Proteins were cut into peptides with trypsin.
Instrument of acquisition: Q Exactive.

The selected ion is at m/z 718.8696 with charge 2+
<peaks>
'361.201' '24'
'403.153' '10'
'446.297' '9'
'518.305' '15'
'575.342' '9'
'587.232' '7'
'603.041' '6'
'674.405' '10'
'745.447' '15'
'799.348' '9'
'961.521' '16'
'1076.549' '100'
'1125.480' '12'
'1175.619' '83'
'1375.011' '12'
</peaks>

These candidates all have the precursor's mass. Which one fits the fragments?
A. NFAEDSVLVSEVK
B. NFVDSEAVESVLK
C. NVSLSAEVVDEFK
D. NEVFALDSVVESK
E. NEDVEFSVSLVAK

Best fit: B
Ion matches (b and y): 2 for A, 7 for B, 0 for C, 0 for D and 1 for E.

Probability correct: 99%
Matched peaks: 446.297 is y4, 575.342 is y5, 674.405 is y6, 745.447 is y7, 961.521 is y9, 1076.549 is y10, 1175.619 is y11